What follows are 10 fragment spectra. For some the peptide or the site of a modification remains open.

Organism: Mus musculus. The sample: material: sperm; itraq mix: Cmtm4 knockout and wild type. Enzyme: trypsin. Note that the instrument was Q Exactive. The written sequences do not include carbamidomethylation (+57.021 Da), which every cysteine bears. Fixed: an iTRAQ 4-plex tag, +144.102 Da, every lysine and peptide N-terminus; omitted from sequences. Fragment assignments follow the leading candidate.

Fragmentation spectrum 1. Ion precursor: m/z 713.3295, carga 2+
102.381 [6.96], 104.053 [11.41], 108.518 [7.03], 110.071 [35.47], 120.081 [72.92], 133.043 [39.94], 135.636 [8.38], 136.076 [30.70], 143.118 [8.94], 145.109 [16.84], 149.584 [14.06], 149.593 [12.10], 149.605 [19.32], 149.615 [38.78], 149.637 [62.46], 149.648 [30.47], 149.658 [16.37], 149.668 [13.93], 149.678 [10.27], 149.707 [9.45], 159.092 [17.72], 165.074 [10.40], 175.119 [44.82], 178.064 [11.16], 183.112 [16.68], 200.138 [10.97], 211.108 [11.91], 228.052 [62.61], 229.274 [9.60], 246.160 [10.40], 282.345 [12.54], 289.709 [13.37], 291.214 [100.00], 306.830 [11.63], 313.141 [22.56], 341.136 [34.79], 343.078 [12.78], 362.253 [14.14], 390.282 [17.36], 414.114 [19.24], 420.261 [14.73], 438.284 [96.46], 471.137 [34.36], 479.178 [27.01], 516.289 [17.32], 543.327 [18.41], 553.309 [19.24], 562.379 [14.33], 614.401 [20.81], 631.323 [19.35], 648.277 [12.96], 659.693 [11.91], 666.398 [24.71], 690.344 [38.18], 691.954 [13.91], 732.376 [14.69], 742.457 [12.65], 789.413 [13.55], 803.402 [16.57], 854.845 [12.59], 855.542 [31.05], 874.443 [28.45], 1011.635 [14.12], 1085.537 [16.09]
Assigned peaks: none
First choice: no reliable match

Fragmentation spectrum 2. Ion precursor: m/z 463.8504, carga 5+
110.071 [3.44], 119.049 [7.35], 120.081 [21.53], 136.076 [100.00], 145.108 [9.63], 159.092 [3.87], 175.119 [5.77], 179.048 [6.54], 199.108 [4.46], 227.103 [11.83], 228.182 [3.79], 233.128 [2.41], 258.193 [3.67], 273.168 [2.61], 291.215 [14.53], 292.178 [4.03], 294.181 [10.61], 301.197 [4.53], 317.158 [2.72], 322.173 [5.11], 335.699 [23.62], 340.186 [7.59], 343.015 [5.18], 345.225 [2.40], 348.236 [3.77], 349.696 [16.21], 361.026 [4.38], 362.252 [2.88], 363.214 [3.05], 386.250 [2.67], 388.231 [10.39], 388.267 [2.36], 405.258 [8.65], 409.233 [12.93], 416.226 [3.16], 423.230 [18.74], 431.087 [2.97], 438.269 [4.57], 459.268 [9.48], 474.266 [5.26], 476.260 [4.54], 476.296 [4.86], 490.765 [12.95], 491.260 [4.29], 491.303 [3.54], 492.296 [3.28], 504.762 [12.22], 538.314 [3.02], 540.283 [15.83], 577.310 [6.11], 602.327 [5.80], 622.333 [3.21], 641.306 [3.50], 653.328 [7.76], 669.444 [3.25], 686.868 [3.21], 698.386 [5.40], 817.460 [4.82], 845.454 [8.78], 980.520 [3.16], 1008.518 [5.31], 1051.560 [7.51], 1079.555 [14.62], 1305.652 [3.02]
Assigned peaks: none
First choice: unidentified

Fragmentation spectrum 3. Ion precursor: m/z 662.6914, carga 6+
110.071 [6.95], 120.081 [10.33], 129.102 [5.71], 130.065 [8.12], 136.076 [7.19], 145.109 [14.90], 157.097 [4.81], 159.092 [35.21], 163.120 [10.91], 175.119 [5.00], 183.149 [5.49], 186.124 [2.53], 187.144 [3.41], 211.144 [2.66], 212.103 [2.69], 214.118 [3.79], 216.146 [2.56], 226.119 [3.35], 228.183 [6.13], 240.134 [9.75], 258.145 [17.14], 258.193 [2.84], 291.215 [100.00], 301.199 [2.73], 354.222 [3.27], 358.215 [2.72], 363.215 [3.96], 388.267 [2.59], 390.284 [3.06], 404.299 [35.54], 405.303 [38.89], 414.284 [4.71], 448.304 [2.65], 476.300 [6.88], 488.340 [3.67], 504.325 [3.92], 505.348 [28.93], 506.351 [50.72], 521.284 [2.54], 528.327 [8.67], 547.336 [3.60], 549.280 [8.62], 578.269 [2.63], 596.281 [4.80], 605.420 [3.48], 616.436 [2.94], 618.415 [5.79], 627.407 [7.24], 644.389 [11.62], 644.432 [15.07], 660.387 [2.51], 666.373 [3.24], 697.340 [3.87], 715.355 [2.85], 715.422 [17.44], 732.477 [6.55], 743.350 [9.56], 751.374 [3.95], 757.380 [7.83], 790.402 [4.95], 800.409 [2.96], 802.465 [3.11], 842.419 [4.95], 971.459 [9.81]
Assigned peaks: none
First choice: unassigned

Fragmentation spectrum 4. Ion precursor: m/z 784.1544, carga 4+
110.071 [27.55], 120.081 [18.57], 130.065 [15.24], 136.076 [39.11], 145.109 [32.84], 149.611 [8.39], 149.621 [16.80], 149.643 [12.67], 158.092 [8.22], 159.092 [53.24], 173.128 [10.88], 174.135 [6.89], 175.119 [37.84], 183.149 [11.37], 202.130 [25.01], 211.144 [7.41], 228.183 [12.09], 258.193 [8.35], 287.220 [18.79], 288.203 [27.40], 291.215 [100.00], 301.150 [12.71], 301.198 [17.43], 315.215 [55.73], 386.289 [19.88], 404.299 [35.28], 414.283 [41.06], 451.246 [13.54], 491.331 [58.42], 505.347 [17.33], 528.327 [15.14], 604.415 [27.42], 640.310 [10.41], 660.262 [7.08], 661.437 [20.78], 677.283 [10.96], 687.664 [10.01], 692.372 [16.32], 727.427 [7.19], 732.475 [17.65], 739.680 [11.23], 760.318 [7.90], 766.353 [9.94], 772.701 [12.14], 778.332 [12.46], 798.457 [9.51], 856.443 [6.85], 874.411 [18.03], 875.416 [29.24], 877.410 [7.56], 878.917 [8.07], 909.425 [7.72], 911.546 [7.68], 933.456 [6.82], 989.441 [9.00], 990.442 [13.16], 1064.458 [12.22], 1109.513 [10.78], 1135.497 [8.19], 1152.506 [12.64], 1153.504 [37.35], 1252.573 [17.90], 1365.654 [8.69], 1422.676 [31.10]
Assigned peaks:
- y1, 291.215
- y2, 404.299
- y3, 491.331
- y4, 604.415
- b4, 677.283
- b5, 778.332
- b8, 1064.458
- b9, 1135.497
- b12(2+), 878.917
- y2-18, 386.289
- b5-18, 760.318
- int(PSSSWD), 660.262
- imm. Y, 136.076
- imm. W, 159.092
- whole tag, 145.109
First choice: WGCETTGQAYWKPSSSWDLISLK isolated at M+1, 0.90

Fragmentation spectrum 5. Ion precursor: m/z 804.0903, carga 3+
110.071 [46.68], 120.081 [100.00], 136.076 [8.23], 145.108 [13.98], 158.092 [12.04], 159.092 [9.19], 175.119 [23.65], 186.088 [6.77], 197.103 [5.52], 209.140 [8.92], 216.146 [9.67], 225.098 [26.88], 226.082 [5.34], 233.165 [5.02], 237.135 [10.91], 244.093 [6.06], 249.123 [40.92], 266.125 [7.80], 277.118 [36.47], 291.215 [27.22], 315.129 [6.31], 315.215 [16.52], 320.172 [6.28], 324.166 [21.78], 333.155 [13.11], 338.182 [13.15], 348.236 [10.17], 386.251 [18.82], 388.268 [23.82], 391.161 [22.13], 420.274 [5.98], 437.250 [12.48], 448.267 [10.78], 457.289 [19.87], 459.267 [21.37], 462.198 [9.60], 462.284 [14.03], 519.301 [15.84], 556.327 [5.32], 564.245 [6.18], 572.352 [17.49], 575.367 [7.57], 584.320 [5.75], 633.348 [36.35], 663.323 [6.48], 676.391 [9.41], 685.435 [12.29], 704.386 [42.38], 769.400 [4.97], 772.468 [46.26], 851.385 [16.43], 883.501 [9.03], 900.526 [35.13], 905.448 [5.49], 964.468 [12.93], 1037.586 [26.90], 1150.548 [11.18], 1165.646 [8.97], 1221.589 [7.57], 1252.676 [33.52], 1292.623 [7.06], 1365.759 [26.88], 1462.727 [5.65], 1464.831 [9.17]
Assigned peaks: none
First choice: no confident match

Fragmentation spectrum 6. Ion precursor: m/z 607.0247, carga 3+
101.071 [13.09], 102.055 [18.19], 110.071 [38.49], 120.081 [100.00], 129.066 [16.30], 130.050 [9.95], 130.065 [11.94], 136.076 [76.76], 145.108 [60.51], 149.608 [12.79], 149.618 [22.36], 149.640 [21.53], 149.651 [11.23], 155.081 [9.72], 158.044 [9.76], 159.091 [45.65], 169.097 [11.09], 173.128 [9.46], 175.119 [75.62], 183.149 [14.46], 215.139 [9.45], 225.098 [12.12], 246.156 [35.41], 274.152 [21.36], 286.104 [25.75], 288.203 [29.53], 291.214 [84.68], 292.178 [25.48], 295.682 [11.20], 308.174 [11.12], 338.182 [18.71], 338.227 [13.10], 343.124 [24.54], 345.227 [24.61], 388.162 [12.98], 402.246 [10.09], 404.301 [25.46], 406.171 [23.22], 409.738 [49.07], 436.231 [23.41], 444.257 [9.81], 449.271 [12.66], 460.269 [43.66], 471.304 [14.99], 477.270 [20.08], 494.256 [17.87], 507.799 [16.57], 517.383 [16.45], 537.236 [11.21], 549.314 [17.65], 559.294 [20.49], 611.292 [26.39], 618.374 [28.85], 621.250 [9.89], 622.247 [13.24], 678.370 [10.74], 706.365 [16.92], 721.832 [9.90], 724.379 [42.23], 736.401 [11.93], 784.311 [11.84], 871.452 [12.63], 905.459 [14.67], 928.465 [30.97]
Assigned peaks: none
First choice: unknown

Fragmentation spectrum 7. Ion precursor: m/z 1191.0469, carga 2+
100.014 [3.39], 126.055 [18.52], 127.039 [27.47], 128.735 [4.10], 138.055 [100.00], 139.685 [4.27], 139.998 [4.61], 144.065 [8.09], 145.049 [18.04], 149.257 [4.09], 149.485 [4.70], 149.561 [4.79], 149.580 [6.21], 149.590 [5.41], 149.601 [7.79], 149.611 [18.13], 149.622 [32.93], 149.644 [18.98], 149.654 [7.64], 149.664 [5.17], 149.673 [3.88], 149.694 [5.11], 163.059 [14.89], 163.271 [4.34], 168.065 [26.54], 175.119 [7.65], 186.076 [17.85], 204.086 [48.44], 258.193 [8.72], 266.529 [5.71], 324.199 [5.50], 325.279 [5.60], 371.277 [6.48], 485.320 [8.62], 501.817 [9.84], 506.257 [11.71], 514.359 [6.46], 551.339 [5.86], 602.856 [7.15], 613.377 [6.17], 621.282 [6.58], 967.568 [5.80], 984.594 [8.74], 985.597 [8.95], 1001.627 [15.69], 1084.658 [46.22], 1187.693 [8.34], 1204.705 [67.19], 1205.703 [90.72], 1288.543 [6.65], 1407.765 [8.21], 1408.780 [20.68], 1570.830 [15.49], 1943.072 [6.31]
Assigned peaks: none
First choice: not identified

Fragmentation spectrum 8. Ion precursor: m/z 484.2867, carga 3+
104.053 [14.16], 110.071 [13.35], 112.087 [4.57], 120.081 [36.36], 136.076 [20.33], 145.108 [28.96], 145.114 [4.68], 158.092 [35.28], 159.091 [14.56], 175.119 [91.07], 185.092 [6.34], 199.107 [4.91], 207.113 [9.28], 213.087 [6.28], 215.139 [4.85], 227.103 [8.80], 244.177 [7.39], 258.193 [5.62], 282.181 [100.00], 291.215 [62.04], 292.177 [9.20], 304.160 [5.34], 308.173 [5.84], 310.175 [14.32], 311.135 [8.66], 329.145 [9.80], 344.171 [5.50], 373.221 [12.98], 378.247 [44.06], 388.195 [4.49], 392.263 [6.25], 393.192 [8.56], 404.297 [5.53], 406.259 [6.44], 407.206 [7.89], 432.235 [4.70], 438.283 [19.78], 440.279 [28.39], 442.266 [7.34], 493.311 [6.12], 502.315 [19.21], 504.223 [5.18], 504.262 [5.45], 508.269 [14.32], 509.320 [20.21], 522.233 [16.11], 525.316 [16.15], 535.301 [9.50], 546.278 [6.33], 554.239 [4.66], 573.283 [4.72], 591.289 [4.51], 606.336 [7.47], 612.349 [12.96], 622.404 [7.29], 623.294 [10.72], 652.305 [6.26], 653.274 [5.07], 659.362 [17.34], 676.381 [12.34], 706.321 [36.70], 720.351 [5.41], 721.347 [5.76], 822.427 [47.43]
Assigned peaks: none
First choice: no confident match

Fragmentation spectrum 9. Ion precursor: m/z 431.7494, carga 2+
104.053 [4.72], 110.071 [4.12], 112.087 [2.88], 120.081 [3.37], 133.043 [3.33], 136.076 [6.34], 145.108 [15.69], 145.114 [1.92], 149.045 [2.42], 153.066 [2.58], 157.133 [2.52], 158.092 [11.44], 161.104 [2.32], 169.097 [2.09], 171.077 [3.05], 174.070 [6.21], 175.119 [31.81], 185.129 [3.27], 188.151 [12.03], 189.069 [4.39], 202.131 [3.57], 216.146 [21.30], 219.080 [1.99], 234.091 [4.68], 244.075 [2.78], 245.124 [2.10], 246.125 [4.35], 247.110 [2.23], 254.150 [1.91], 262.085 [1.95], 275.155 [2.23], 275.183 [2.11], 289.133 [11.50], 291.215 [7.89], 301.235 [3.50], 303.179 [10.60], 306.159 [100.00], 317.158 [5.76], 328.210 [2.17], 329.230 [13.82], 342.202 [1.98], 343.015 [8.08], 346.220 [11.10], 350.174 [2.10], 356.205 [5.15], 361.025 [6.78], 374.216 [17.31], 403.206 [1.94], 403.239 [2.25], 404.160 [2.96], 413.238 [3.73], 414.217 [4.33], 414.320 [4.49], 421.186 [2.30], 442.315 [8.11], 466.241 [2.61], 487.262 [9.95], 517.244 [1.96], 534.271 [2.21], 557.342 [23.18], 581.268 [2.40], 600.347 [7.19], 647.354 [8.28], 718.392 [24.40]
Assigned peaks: none
First choice: none found

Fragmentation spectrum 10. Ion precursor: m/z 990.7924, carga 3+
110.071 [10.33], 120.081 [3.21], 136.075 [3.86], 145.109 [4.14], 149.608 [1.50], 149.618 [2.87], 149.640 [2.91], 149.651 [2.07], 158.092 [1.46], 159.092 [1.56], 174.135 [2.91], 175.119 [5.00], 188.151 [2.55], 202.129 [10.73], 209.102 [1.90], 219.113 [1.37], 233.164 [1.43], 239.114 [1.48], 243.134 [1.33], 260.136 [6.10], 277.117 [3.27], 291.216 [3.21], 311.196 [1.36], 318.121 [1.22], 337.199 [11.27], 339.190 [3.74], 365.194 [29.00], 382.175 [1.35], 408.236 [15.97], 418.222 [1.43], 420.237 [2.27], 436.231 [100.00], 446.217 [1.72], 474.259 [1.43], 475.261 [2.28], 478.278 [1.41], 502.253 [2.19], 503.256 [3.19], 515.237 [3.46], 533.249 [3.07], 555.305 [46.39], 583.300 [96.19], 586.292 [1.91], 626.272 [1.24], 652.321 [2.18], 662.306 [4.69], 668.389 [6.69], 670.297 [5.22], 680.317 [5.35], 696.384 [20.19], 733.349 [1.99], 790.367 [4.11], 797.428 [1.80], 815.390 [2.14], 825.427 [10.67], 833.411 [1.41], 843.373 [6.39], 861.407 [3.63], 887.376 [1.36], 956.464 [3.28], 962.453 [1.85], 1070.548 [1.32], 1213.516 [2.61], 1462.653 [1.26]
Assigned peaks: none
First choice: no peptide assigned